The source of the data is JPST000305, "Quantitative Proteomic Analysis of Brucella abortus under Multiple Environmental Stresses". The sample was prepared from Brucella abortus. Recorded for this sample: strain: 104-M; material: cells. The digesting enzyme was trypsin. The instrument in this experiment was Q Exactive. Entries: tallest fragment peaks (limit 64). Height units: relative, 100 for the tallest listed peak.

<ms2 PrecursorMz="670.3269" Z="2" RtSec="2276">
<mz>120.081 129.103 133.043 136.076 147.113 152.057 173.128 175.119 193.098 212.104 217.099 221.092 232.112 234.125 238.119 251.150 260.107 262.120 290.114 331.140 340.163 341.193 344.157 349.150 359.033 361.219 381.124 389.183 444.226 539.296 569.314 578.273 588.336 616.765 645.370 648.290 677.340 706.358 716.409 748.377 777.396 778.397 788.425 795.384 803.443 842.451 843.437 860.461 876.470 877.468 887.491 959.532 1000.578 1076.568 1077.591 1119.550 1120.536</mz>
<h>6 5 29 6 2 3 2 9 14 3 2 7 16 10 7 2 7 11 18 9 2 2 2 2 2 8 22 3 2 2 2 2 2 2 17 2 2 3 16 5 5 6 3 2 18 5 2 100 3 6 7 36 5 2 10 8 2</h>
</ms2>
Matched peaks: 860.46 is y9, 959.53 is y10, 133.04 is immonium C(cam), 381.12 is b3, 803.44 is y8, 645.37 is y6, 716.41 is y7, 232.11 is int. C[+57.0215]V-CO, 193.10 is a2, 175.12 is y1, 361.22 is y3, 1119.55 is y11, 221.09 is b2, 260.11 is int. C[+57.0215]V, 136.08 is immonium Y, 842.45 is y9-H2O, 843.44 is y9-NH3
Peptide: GYC[+57.0215]VGSAGNISVR
How sure: secure
Not ruled out: none
Molecular formula: C55H90N18O19S; Theoretical neutral mass: 1338.6350 Da; Mass error: +3.1 ppm; Share of listed intensity explained: 66%; Backbone bonds with an ion: 8 of 12; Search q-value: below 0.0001; Source protein: 3-oxo-tetronate 4-phosphate decarboxylase (BruAb2_0140, Q579U8); Protein positions: 21-33; Taxon: Brucella abortus; Precursor neutral mass: 1338.639 Da; Order not shown by the fragments: G1-Y2, G8-I10, S11-V12